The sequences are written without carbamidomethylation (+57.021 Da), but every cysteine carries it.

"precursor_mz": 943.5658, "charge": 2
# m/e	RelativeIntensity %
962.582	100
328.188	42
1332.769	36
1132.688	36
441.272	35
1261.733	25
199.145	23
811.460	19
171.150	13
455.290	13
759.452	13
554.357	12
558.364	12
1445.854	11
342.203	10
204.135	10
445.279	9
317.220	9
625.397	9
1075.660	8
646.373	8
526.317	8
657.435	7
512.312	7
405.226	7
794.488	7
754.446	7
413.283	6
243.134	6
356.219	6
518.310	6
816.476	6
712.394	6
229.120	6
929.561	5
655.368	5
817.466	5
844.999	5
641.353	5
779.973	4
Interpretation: VVELLAEGIPAHVIQLGK
Match probability: 0.99
Mods: none
Calculated mass: 1885.1037 Da
Precursor error: +7.1 ppm
Intensity explained: 86%
Backbone bonds with an ion: 14 of 17
Protein match: Spermine oxidase (SMOX, Q9NWM0)
Protein positions: 242-259
Organism: Homo sapiens
Order taken from the database: P10-A11, G17-K18
Matched peaks: 171.150 a2, 199.145 b2, 204.135 y2, 229.120 int VE, 243.134 int EL, 317.220 y3, 328.188 b3, 342.203 int VEL, 356.219 int ELL, 405.226 int PAHV, 441.272 b4, 445.279 y4, 455.290 int VELL, 518.310 int PAHVI, 554.357 b5, 558.364 y5, 625.397 b6, 646.373 int PAHVIQ, 657.435 y6, 779.973 y15 2+, 794.488 y7, 811.460 b8, 962.582 y9, 1075.660 y10, 1132.688 y11, 1261.733 y12, 1332.769 y13, 1445.854 y14

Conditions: Sample from Homo sapiens. Enzyme used for proteolysis: trypsin. Fragmentation was done with HCD.